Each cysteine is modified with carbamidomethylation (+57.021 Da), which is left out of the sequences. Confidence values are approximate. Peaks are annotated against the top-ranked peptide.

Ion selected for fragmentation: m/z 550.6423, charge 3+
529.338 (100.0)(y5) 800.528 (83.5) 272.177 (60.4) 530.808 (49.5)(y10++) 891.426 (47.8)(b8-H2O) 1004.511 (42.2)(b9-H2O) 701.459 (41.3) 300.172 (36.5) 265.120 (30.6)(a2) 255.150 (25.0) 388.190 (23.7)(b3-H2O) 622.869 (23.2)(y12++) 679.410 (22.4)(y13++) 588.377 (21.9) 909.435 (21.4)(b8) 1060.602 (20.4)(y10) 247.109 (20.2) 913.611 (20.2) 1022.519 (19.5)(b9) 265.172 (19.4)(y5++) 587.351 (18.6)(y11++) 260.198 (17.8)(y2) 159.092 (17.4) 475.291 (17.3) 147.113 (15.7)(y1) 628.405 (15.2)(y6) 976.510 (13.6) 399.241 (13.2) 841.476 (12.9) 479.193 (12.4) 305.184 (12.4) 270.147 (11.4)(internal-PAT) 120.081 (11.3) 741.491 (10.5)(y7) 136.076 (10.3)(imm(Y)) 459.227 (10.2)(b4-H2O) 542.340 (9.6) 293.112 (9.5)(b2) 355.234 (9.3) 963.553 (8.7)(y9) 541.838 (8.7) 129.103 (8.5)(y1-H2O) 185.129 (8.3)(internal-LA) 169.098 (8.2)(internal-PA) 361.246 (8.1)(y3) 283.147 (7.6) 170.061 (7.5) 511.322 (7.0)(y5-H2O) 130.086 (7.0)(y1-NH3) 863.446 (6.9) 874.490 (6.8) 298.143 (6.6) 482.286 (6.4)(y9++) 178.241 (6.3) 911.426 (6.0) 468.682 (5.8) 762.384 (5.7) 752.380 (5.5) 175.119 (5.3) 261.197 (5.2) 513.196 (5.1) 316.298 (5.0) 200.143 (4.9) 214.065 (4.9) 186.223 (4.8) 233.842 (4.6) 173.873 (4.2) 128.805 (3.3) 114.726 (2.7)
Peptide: EYLALPAEIVPATIK, carrying a sodium ion in place of a proton (+21.982 Da) at an undetermined site
ID confidence: 90%
Taxon: Caenorhabditis elegans

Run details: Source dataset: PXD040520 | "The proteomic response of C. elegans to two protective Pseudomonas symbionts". Derived from Caenorhabditis elegans. Sample conditions: material: whole body; genotype: wild type; treatment: Pseudomonas lurida MYb11; time: 12 h post L4 (young adult); medium: peptone-free medium plates. Digestion enzyme: trypsin. Spectra were acquired by HCD fragmentation; the instrument was Orbitrap Fusion Lumos.